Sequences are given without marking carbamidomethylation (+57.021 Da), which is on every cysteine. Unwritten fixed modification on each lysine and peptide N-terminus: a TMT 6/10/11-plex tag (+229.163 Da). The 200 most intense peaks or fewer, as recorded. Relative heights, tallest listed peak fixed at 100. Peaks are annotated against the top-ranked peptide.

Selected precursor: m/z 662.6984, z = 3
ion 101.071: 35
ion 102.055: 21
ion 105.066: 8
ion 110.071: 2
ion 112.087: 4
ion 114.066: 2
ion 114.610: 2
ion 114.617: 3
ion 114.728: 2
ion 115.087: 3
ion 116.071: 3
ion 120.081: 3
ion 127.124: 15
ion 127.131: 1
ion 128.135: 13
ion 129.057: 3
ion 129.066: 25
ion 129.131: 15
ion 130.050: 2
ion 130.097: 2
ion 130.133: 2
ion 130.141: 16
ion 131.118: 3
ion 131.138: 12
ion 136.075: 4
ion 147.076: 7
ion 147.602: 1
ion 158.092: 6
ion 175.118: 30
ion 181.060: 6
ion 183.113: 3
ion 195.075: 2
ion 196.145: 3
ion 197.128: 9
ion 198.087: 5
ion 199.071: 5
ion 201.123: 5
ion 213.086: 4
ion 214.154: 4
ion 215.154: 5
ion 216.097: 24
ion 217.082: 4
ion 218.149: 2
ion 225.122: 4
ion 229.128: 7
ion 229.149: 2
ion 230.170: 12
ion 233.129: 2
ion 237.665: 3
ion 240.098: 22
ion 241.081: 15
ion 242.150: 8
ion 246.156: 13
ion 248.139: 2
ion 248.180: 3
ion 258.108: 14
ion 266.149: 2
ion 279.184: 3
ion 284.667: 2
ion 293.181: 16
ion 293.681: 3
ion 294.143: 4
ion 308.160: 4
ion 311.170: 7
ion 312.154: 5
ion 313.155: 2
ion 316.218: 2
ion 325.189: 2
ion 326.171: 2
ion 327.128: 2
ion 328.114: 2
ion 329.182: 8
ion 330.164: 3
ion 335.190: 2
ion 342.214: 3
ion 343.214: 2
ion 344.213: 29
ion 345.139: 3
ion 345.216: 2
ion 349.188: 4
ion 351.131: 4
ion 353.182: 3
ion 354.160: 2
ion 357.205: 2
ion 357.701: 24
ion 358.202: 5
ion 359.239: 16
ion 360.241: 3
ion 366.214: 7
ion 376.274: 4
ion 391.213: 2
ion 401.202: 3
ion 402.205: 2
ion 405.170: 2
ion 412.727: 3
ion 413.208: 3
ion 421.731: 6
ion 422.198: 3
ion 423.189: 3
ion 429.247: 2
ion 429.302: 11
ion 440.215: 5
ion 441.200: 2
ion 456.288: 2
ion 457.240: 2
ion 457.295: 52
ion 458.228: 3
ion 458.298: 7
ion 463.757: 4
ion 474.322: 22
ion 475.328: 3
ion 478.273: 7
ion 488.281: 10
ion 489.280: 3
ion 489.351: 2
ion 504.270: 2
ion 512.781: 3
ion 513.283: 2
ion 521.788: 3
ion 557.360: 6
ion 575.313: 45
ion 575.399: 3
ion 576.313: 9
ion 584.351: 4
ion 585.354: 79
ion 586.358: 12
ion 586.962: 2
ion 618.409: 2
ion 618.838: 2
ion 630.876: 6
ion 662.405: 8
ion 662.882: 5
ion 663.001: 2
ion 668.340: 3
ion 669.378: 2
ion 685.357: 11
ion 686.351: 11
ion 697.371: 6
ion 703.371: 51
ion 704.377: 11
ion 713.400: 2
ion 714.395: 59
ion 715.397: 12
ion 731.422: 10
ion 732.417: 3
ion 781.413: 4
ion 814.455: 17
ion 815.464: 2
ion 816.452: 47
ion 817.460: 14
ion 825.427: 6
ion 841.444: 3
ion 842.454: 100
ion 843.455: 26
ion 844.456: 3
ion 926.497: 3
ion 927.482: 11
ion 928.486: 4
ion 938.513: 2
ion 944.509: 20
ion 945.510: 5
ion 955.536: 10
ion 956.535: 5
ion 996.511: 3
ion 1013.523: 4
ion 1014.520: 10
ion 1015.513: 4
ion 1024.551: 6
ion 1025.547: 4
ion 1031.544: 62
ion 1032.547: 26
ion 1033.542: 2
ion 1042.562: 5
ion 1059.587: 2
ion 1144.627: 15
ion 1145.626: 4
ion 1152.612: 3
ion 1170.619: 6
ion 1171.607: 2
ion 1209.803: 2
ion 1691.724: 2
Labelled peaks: 175.118 y_1 +R | 246.156 y_2 +A | 359.239 y_3 +L | 488.281 y_4 +E | 575.313 y_5 +S | 703.371 y_6 +Q | 816.452 y_7 +L | 944.509 y_8 +Q | 1031.544 y_9 +S | 1144.627 y_10 +I | 344.213 b_1 +N | 457.295 b_2 +L | 585.354 b_3 +Q | 714.395 b_4 +E | 842.454 b_5 +Q | 955.536 b_6 +I | 1042.562 b_7 +S | 1170.619 b_8 +Q | 158.092 y_1-17 | 229.128 y_2-17 | 342.214 y_3-17 | 685.357 y_6-18 | 926.497 y_8-18 | 927.482 y_8-17 | 463.757 y_8-18^2+ | 1014.520 y_9-17 | 697.371 b_4-17 | 825.427 b_5-17 | 938.513 b_6-17 | 1024.551 b_7-18 | 1152.612 b_8-18 | 316.218 a_1 | 429.302 a_2 | 557.360 a_3 | 814.455 a_5 | 183.113 int. IS-18 | 198.087 int. SQ-18 | 199.071 int. SE-18 | 201.123 int. IS | 214.154 int. LQ-28 | 216.097 int. SQ | 217.082 int. SE | 240.098 int. QE-18 | 242.150 int. LQ | 258.108 int. QE | 311.170 int. QIS-18 | 312.154 int. SEL-18 | 327.128 int. QSE-18 | 329.182 int. QIS | 330.164 int. SEL | 345.139 int. QSE | 401.202 int. SELA | 457.240 int. QISQ | 101.071 Q immonium | 102.055 E immonium | 112.087 R-17 immonium | 230.170 tag ion | 127.124 tag reporter | 127.131 tag reporter | 128.135 tag reporter | 129.131 tag reporter | 130.133 tag reporter | 130.141 tag reporter | 131.138 tag reporter | 313.155 int. SEL-18 M+1 | 345.216 b_1 M+1 | 360.241 y_3 M+1 | 458.298 b_2 M+1 | 489.280 y_4 M+1 | 576.313 y_5 M+1 | 586.358 b_3 M+1 | 704.377 y_6 M+1 | 715.397 b_4 M+1 | 815.464 a_5 M+1 | 817.460 y_7 M+1 | 843.455 b_5 M+1 | 844.456 b_5 M+2 | 928.486 y_8-17 M+1 | 945.510 y_8 M+1 | 956.535 b_6 M+1 | 1025.547 b_7-18 M+1 | 1032.547 y_9 M+1 | 1033.542 y_9 M+2 | 1145.626 y_10 M+1
Assignment: NLQEQISQLQSELAR, probability 99%
Formula: C81[13C]4H145N24[15N]O29
Theoretical neutral mass: 1985.0745 Da
Share of listed intensity explained: 75%
Backbone bonds with an ion: 14 of 14
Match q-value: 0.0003
Source protein: Nucleoprotein TPR (TPR, A0A8V0ZIK0)
Protein positions: 1603-1617
Measured neutral mass: 1985.073 Da
Order taken from the database: none

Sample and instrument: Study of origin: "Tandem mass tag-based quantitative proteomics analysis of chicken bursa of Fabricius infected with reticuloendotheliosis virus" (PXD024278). Organism: Gallus gallus. Conditions of this sample: strain: specific-pathogen-free chicken; material: bursa of Fabricius; fraction: 5. The digest was prepared with trypsin. The spectra come from Q Exactive Plus, and fragmentation was by HCD.